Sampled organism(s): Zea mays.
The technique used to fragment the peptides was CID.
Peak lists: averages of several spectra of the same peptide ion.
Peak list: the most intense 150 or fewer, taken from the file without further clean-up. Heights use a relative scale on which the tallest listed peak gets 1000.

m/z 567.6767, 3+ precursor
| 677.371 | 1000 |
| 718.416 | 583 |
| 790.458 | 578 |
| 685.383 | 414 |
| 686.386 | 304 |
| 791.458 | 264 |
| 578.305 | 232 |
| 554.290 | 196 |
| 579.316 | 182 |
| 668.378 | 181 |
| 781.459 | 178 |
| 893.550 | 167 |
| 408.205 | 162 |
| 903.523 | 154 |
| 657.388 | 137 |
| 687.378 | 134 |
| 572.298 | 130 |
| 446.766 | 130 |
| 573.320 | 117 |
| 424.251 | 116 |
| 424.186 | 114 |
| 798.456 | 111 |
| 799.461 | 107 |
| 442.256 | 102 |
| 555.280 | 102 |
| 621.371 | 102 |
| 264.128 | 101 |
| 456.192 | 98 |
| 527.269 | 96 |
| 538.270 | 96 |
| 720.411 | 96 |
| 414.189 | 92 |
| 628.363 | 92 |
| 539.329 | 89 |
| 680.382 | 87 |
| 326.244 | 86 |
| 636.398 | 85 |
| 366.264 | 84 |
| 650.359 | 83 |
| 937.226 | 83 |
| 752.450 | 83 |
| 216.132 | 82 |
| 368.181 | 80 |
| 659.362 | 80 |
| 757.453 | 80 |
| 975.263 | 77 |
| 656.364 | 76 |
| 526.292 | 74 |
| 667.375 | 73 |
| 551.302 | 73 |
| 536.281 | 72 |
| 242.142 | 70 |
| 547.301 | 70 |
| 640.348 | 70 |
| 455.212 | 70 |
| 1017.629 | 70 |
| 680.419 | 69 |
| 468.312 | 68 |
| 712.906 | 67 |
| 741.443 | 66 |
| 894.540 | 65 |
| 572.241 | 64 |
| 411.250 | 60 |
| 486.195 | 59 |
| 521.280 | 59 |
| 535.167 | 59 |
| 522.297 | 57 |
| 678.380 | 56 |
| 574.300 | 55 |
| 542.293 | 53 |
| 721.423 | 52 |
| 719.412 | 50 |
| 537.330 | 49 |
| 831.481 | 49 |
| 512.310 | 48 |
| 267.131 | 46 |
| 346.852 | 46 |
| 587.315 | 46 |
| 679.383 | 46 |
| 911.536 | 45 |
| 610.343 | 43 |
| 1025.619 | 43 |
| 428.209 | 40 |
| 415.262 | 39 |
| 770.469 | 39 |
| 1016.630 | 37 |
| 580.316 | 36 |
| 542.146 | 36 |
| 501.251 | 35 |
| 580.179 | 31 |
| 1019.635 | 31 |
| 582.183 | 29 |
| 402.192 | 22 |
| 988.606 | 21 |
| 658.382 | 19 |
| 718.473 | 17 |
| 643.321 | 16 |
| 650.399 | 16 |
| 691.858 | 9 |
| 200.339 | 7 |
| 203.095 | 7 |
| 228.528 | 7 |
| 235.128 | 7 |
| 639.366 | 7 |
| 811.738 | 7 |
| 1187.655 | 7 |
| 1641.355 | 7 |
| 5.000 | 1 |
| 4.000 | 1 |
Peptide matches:
1) IGSVSGAILILVGLSSSK - almost certain
Modifications: none
Chemical formula: C76H137N19O24
Calculated mass: 1700.0084 Da
Share of listed intensity explained: 50%
Cleavages seen: 9 of 17
Marked peaks:
y4	408.205
y5	521.280
y6	578.305
y7	677.371
y8	790.458
y9	903.523
y10	1016.630
b6	501.251
b7	572.298
b8	685.383
b9	798.456
b10	911.536
y2-H2O	216.132
y7-H2O	659.362
y16-NH3²⁺	757.453
b7-H2O	554.290
b8-H2O	667.375
b10-H2O	893.550
a8	657.388
a9	770.469
internal-GAI	242.142
internal-ILV	326.244
y6+i	579.316
y6+2i	580.316
a8+i	658.382
y7+i	678.380
y7+2i	679.383
b8+i	686.386
b8+2i	687.378
y8+i	791.458
b9+i	799.461
b10-H2O+i	894.540